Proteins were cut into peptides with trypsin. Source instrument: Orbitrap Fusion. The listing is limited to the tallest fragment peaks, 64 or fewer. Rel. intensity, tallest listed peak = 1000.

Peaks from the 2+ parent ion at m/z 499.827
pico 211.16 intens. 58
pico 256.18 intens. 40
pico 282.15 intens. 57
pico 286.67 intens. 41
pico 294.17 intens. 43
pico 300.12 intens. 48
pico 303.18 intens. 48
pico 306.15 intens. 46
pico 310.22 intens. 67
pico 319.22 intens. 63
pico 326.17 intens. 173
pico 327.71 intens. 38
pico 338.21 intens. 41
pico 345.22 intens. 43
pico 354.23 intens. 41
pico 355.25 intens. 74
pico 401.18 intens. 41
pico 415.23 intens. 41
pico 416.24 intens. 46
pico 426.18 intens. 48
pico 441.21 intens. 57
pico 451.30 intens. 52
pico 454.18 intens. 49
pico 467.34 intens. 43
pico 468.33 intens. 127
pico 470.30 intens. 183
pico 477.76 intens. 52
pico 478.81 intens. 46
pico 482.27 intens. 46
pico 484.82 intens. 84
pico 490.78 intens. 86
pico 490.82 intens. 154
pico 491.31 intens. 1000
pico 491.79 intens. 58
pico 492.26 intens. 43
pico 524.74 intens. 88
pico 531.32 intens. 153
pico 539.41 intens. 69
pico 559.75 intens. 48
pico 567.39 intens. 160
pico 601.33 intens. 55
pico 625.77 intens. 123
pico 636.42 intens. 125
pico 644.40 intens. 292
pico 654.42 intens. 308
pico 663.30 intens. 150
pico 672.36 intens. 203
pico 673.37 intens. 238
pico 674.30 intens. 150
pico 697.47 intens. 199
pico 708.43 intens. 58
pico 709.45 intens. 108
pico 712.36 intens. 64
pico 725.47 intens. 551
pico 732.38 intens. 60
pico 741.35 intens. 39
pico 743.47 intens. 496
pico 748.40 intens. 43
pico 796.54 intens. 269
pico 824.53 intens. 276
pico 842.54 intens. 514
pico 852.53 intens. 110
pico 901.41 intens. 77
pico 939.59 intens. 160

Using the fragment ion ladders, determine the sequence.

In neutral form, the 2+ precursor at m/z 499.827 has a mass of 997.639 Da.

y series, C-terminal residue first, counted from water plus a proton (19.018):
y 345.22: +326.20 = a gap that this step does not resolve
y 531.32: +186.10 = possibly S + V
y 644.40: +113.08 = L/I
y 743.47: +99.07 = V
y 842.54: +99.07 = V
MH+ - last y ion: 156.11 = R

The b ions, taken from the N-terminus, build up from a proton (1.007):
b2 256.18: +255.17 = possibly R + V
b3 355.25: +99.07 = V
b4 468.33: +113.08 = L/I
b5 567.39: +99.06 = V
b6 654.42: +87.03 = S
b7 725.47: +71.05 = A
b8 824.53: +99.06 = V
End of the b ladder to MH+ - H2O: 156.11 = R

RVVIVSAVR is the matched peptide, and its calculated mass is 997.640 Da. Telling L from I takes more than these masses.

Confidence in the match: almost certain, 99%
Peak annotations:
  345.22 y3
  531.32 y5
  644.40 y6
  743.47 y7
  842.54 y8
  256.18 b2
  355.25 b3
  468.33 b4
  567.39 b5
  654.42 b6
  327.71 b6++
  725.47 b7
  824.53 b8
  415.23 y4-NH3
  338.21 b3-NH3
  451.30 b4-NH3
  636.42 b6-H2O
  708.43 b7-NH3
  354.23 b7-H2O++
  697.47 a7
  796.54 a8
  490.82 prec-H2O++
  491.31 prec-NH3++